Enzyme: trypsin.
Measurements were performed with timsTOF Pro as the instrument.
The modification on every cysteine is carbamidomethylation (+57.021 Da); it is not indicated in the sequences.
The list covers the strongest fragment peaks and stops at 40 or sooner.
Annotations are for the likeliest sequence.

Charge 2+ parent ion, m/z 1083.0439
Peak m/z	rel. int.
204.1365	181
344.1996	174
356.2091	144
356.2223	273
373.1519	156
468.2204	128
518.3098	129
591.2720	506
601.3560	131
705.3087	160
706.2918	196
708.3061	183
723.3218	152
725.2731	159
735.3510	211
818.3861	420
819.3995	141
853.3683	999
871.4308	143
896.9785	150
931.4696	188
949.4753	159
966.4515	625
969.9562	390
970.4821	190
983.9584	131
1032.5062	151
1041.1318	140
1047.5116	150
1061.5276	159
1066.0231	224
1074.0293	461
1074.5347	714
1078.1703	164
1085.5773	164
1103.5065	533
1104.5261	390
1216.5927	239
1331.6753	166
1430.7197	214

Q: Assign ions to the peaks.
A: 204.1365 is y2 | 591.2720 is y6 | 706.2918 is y7 | 853.3683 is y8 | 966.4515 is y9 | 1103.5065 is y10 | 1216.5927 is y11 | 1430.7197 is y13 | 969.9562 is y17^2 | 356.2223 is b3 | 735.3510 is b6 | 949.4753 is b8 | 818.3861 is b7-H2O | 931.4696 is b8-H2O | 1074.0293 is prec-H2O^2 | 1074.5347 is prec-NH3^2

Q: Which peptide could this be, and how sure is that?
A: LIEYTDTILHIFDTNGDGK
ID confidence: very strong, 99%

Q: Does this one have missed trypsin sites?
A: Zero missed sites.

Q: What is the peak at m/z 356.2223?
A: What appears at m/z 356.2223 is b3, namely the first 3 residues (LIE), charge 1+.

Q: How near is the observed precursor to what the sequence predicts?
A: Calculation gives m/z 1083.0417, hence an error of +2.0 ppm.

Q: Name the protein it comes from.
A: EF-hand domain-containing protein (OKA104_LOCUS26682, A0A815Q857, Adineta steineri), residues 172 to 190 (not unique: other genes encoding it, 3).